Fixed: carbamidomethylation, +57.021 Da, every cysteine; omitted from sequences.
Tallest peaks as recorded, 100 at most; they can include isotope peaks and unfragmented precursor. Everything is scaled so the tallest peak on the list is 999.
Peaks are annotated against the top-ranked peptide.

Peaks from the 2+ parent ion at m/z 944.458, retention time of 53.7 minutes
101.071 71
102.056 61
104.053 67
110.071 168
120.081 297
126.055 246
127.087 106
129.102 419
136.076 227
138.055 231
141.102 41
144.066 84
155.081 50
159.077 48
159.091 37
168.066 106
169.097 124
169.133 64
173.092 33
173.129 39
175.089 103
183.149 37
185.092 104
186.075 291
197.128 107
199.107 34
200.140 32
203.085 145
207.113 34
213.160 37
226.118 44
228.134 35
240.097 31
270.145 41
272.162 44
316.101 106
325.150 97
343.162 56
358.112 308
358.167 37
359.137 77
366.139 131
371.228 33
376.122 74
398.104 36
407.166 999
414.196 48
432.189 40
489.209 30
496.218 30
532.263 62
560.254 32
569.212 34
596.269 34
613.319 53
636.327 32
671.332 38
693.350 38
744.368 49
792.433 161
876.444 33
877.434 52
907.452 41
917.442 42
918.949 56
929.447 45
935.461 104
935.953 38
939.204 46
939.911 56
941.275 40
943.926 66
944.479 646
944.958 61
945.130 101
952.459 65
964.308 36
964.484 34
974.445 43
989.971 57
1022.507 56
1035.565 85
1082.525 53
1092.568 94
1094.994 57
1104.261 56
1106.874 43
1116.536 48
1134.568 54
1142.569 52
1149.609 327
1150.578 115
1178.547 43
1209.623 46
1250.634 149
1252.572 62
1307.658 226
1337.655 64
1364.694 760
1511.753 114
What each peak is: 636.327 [y(7)], 792.433 [y(8)], 1035.565 [y(11)], 1092.568 [y(12)], 1149.609 [y(13)], 1250.634 [y(14)], 1307.658 [y(15)], 1364.694 [y(16)], 1511.753 [y(17)], 203.085 [b(2)], 1252.572 [b(14)], 359.137 [b(4)-H2O], 175.089 [a(2)], 935.461 [precursor-H2O++], 104.053 [immonium M], 120.081 [immonium F]
Proposed peptides: {"AMSSFGGTGGGSVRIGSGGVF": 0.99}
Modified residues: none
Monoisotopic mass: 1886.8945 Da
Cleavages seen: 10 of 20
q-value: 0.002
Protein match: Keratin, type I cytoskeletal 19 (Krt19, P19001)
Position in protein: 11-31
Organism: Mus musculus
Neutral mass: 1886.901 Da

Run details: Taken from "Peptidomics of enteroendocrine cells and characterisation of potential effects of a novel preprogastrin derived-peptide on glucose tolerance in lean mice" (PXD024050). Species: Mus musculus. Measurement was carried out with no protease digestion. The peptides were measured on Q Exactive.